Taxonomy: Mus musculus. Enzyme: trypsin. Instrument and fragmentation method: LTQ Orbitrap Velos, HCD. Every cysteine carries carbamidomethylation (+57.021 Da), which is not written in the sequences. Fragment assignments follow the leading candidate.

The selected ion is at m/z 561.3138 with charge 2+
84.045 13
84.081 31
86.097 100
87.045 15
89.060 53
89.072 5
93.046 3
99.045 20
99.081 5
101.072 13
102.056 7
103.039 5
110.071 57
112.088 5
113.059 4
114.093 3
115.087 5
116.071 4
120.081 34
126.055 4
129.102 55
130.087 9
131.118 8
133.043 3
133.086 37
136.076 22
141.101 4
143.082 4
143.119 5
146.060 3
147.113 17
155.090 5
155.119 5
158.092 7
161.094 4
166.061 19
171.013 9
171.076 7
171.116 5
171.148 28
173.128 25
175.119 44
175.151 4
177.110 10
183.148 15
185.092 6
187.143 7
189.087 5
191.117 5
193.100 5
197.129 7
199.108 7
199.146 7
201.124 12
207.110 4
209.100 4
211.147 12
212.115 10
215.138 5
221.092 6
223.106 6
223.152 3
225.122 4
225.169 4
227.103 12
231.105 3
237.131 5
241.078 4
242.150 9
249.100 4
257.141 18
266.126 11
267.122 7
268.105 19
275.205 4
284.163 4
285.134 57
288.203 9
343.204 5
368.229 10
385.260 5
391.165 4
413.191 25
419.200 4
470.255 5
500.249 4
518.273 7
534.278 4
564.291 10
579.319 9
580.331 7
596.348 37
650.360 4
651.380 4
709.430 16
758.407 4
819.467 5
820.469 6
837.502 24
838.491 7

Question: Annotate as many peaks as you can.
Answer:
- y1 +R, 175.119
- y2 +L, 288.203
- y3 +P, 385.260
- y5 +PN, 596.348
- y6 +I, 709.430
- y7 +Q, 837.502
- b2 +FH, 285.134
- b3 +Q, 413.191
- y1-NH3, 158.092
- y3-NH3, 368.229
- y5-NH3, 579.319
- y7-NH3, 820.469
- b2-H2O, 267.122
- a2, 257.141
- imm. Q-NH3, 84.045
- imm. L/I, 86.097
- imm. Q, 101.072
- imm. H, 110.071
- imm. R-NH3, 112.088
- imm. F, 120.081

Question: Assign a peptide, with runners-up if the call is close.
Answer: FHQIPNPLR 0.99

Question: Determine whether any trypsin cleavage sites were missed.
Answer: No site was missed.

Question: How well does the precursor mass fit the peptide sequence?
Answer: By calculation the m/z is 561.3144, which means an error of -1.0 ppm.

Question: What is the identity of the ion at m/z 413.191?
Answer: The peak at m/z 413.191 is the ion b3, which here means the first 3 residues (FHQ), charge 1+.